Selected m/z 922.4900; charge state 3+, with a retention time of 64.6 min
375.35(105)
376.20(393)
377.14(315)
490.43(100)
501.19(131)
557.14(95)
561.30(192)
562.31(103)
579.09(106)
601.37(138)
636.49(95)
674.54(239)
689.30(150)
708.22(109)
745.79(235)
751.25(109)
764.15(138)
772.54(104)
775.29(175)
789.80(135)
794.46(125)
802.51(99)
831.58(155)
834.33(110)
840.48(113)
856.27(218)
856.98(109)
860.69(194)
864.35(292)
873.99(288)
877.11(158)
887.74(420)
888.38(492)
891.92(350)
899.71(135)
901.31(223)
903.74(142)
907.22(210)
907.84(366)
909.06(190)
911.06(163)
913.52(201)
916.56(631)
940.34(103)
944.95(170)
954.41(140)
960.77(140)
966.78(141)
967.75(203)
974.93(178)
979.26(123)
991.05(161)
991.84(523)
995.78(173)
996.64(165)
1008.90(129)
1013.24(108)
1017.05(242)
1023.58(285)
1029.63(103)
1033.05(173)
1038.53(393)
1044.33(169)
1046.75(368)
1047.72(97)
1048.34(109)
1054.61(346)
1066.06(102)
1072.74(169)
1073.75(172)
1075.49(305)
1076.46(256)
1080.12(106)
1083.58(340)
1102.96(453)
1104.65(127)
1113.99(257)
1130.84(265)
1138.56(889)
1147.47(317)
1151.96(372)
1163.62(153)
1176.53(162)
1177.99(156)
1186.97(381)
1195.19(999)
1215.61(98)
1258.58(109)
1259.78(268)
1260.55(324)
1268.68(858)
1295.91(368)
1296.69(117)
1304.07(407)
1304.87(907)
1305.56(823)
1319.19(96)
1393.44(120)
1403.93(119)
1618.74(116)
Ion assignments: y1 376.20; y5 856.27; y6 913.52; y8 1147.47; y9 1260.55; y11 2+ 751.25; y13 2+ 888.38; y16 2+ 1046.75; y17 2+ 1102.96; y18 2+ 1138.56; y19 2+ 1195.19; b3 561.30; b12 1618.74; b18 2+ 1151.96; prec-H2O 3+ 916.56
What it could be:
- [TMT6plex]-FLAITTDC[Carbamidomethyl]LQLLAYGNQESK[TMT6plex] with a sodium ion in place of a proton (+21.982 Da) (unlocalised) (prob. 85%)
- [TMT6plex]-FLAITTDC[Carbamidomethyl]LQILAYGNQESK[TMT6plex] and a sodium ion in place of a proton (+21.982 Da), position not fixed by the fragments (prob. 5%)
Precursor neutral mass: 2764.448 Da

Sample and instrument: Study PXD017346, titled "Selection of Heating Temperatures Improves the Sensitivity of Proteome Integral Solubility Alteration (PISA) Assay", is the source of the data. Sample from Homo sapiens. Sample conditions: material: cell line lysate. Protease for the digest: trypsin. MS2 spectra: CID, acquired on Orbitrap Fusion. The fragment scans are low resolution (about ±0.5 m/z).